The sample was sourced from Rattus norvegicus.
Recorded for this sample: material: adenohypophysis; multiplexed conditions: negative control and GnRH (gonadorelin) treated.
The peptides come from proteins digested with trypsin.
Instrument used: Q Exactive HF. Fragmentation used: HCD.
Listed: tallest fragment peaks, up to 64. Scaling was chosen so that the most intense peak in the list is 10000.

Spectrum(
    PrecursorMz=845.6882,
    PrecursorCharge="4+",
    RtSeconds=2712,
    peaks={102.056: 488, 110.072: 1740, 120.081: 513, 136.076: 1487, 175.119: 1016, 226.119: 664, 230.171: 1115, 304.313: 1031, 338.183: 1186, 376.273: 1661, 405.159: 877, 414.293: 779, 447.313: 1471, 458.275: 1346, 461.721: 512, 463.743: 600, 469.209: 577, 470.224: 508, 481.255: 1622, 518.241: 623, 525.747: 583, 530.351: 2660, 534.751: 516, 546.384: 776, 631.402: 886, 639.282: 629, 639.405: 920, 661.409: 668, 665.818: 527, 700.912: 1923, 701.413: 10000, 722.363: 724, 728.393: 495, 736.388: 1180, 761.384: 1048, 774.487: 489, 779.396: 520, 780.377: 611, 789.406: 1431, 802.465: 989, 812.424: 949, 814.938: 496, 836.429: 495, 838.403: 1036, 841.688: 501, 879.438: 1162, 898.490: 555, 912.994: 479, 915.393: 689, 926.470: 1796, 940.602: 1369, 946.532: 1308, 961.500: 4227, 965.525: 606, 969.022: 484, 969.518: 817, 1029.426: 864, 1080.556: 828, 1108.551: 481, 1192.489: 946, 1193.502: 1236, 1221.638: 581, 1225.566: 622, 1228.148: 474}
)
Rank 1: [TMT6plex]-W[Dioxidation]VGGQHPC[Carbamidomethyl]FIIAEIGQNHQGDLDVAK[TMT6plex] (35%)
Measured neutral mass: 3378.724 Da
Annotation: 376.273 (y1), 447.313 (y2), 546.384 (y3), 661.409 (y4), 774.487 (y5), 946.532 (y7), 812.424 (y13++), 969.022 (y16++), 789.406 (b5), 926.470 (b6), 463.743 (b6++), 665.818 (b9++), 722.363 (b10++), 405.159 (internal PC[Carbamidomethyl]F), 518.241 (internal PC[Carbamidomethyl]FI), 102.056 (E immonium), 110.072 (H immonium), 120.081 (F immonium), 230.171 (tag ion), 969.518 (y16++ iso1)